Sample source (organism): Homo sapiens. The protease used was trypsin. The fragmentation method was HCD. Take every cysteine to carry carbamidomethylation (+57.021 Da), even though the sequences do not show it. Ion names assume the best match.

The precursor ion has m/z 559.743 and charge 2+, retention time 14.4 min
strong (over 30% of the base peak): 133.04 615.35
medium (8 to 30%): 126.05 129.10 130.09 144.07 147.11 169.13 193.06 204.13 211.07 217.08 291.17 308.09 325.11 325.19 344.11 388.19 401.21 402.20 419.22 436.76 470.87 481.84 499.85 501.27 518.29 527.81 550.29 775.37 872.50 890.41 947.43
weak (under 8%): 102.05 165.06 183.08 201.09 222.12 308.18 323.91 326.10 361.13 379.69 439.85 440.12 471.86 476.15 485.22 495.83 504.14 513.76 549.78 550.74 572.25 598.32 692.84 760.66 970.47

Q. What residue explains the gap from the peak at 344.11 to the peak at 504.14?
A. The residue mass of cysteine (C) with carbamidomethylation is 160.03, which matches the gap of 160.03.

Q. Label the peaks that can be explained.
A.
| m/z | ion |
|---|---|
| 147.11 | y1 +K |
| 204.13 | y2 +G |
| 291.17 | y3 +S |
| 419.22 | y4 +Q |
| 518.29 | y5 +V |
| 615.35 | y6 +P |
| 308.18 | y6^2 |
| 775.37 | y7 +C |
| 388.19 | y7^2 |
| 890.41 | y8 +D |
| 947.43 | y9 +G |
| 344.11 | b3 +[Acetyl]-EGD |
| 504.14 | b4 +C |
| 129.10 | y1-18 |
| 130.09 | y1-17 |
| 401.21 | y4-18 |
| 402.20 | y4-17 |
| 501.27 | y5-17 |
| 598.32 | y6-17 |
| 211.07 | b2-18 |
| 326.10 | b3-18 |
| 144.07 | a1 |
| 201.09 | a2 |
| 550.74 | precursor-18^2 |
| 325.19 | PVQ internal |
| 485.22 | CPVQ internal |
| 102.05 | immonium E |
| 133.04 | immonium C(cam) |

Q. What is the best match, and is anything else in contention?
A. [Acetyl]-EGDCPVQSGK
Posterior probability: 0.99
Could also be: n/a

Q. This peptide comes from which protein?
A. Kininogen-1 (KNG1, P01042), residues 80 to 89.